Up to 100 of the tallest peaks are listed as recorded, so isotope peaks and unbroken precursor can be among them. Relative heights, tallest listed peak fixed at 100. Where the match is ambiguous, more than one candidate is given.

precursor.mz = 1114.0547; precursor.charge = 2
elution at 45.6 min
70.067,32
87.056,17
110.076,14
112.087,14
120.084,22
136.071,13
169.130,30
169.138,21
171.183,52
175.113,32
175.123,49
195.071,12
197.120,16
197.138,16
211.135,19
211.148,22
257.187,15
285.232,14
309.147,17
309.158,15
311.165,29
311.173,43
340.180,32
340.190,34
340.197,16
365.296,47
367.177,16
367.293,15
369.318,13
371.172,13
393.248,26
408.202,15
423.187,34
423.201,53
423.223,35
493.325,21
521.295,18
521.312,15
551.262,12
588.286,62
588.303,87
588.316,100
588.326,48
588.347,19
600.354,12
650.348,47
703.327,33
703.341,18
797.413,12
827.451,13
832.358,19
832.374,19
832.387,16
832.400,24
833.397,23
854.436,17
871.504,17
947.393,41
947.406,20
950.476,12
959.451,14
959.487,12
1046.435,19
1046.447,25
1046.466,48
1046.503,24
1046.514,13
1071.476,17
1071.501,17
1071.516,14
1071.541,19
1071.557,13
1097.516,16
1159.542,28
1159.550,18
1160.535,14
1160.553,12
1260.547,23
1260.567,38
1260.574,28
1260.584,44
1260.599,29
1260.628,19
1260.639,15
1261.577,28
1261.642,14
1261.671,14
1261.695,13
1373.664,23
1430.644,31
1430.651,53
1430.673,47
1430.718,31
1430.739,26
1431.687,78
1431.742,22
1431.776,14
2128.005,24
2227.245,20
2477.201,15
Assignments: 588.32 y(5) | 703.34 y(6) | 832.37 y(7) | 947.41 y(8) | 1046.47 y(9) | 1159.55 y(10) | 1260.60 y(11) | 1373.66 y(12) | 1430.72 y(13) | 2128.01 y(19) | 311.17 b(3) | 521.31 b(5) | 650.35 b(6) | 797.41 b(7) | 854.44 b(8) | 950.48 y(17)-NH3++ | 169.13 a(2) | 70.07 imm P | 87.06 imm N | 112.09 imm R-NH3 | 1160.55 y(10) iso1
What it could be:
  VPNPLEFGITIVDEDGQVER | very high, 99%
Mods: none; Elemental formula: C98H155N25O34; Theoretical neutral mass: 2226.1168 Da; Intensity explained: 23%; Bonds covered: 13 of 19; Source protein: Mannose-1-phosphate guanylyltransferase / Phosphomannomutase (EC) (SGL43_07271, A0ABM9H975); Protein's organism: Streptomyces globisporus; Order not shown by the fragments: P2-N3, P4-L5, G16-R20

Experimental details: Sample source (organism): Streptomyces globisporus. Sample details: material: mycelium; setting: rhizosphere isolate of wild medicinal plants; medium: ISP-4 broth; time: 3 days growth; extract: intracellular proteins, tryptic digest. The proteins had been digested by trypsin. Recorded on TripleTOF 5600.